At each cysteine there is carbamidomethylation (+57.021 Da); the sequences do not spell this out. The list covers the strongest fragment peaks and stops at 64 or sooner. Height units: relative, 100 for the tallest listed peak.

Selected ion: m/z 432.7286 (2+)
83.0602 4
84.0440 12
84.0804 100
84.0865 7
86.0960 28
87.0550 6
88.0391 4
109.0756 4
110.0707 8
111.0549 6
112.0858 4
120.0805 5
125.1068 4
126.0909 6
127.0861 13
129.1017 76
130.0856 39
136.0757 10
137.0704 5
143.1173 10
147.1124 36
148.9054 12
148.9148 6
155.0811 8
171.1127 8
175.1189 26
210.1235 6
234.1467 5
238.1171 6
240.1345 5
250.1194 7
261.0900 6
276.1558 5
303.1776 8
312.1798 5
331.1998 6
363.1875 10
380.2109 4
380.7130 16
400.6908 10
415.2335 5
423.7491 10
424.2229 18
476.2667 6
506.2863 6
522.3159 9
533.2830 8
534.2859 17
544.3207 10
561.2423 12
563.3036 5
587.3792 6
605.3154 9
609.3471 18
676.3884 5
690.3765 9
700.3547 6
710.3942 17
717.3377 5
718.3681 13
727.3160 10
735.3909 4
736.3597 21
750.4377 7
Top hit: KMELSEK - 99%
PTMs: none; Error: +0.5 ppm; Intensity explained: 46%; Source protein: Protein TIC 22, chloroplastic (TIC22, Q9ZST9); Protein positions: 221-227; Observed mass: 863.443 Da; Order not shown by the fragments: none
Peak assignments:
y1	147.1124
y2	276.1558
y3	363.1875
y4	476.2667
y5	605.3154
y6	736.3597
y1-18	129.1017
y1-17	130.0856
prec-17(2+)	424.2229
imm(E-18)	84.0440
imm(K-17)	84.0804
imm(L/I)	86.0960

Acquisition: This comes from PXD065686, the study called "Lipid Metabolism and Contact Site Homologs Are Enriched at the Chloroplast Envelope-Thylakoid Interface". The sample was obtained from Lathyrus oleraceus. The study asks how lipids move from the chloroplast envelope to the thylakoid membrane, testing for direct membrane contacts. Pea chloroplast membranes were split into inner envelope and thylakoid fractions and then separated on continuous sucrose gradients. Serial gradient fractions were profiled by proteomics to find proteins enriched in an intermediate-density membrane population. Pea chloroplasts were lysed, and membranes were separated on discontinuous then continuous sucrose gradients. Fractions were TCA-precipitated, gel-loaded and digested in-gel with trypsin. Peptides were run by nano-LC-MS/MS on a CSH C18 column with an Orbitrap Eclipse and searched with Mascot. Recorded for this sample: material: chloroplast membrane fraction; extract: sucrose gradient membrane fraction, in-gel tryptic digest. The protease used was trypsin. What were the spectra measured on? Orbitrap Eclipse.